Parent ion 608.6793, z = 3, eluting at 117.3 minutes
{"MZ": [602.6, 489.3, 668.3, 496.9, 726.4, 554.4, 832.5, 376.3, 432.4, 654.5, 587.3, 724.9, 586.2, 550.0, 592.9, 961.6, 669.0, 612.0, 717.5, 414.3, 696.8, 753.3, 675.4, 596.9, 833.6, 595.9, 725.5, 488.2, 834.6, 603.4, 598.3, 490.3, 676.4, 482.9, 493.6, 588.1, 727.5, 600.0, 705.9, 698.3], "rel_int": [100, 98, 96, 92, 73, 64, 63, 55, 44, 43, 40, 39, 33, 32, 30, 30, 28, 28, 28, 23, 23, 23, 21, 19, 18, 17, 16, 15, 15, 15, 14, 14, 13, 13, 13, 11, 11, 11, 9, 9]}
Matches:
  [+229.1629]-ALPSQHEDDILK[+229.1629], 0.99
Calculated mass: 1823.0195 Da; Mass error: -1.9 ppm; Explained intensity: 62%; Bond coverage: 9 of 11; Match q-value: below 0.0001; Source protein: Cytochrome P450 4F4 (Cyp4f4, P51869); Protein positions: 277-288; Species: Rattus norvegicus; Measured neutral mass: 1823.016 Da; Order taken from the database: A1-L2, P3-S4
Labelled peaks:
489.3 y2
668.3 b10^2
496.9 b7^2
726.4 b5
554.4 b8^2
832.5 y5
376.3 y1
432.4 b6^2
724.9 b11^2
550.0 y7^2
961.6 y6
612.0 b9^2
717.5 y4
414.3 b2
833.6 y5 13C
598.3 b4
490.3 y2 13C
727.5 b5 13C
705.9 y10^2

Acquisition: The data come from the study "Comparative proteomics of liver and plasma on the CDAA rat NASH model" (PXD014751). The specimen is from Rattus norvegicus. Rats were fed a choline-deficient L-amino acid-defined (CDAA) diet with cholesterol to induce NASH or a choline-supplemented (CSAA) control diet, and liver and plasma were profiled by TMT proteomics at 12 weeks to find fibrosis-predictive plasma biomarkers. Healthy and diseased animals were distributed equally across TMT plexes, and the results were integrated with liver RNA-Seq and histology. Conditions of this sample: strain: Han Wistar (RjHan:WI); time: 12 weeks on diet; diet: CDAA and CSAA animals mixed in one TMT plex. The proteins underwent trypsin digestion. Instrument and fragmentation method: Orbitrap Fusion Lumos, CID. Fragment m/z values are accurate only to about 0.5.